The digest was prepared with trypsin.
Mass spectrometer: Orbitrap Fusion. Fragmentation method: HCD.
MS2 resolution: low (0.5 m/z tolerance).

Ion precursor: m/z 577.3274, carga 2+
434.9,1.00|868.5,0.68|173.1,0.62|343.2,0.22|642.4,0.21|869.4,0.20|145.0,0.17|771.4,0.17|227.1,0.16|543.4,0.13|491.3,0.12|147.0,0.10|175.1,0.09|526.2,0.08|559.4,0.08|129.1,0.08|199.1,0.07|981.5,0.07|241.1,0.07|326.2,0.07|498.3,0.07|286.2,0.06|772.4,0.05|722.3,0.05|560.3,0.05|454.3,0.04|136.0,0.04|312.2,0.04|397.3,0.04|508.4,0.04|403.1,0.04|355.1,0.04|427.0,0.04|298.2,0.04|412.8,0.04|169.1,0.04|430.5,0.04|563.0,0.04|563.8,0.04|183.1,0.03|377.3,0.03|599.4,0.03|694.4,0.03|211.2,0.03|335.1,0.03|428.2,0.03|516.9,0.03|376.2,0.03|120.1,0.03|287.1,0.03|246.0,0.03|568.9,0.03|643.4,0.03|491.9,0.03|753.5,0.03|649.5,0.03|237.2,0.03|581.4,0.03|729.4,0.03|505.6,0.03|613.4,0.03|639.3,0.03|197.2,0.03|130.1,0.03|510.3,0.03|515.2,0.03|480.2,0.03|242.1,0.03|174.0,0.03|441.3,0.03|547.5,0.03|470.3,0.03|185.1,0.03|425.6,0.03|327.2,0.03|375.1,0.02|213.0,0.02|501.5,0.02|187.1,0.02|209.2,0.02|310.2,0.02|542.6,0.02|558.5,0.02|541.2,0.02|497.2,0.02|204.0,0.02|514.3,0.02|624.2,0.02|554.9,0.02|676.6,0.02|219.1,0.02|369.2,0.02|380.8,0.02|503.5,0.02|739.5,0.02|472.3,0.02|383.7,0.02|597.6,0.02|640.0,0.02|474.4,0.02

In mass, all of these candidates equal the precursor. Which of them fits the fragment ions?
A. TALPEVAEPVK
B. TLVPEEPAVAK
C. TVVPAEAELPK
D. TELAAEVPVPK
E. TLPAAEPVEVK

Best fit: A

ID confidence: confident
Matched peaks: 129.1 (y(1)-H2O), 145.0 (a(2)), 147.0 (y(1)), 173.1 (b(2)), 286.2 (b(3)), 326.2 (y(3)-NH3), 343.2 (y(3)), 434.9 (y(8)(2+)), 454.3 (y(4)-H2O), 472.3 (y(4)), 491.3 (y(9)(2+)), 526.2 (y(5)-NH3), 543.4 (y(5)), 642.4 (y(6)), 643.4 (y(6) iso1), 771.4 (y(7)), 772.4 (y(7) iso1), 868.5 (y(8)), 869.4 (y(8) iso1), 981.5 (y(9))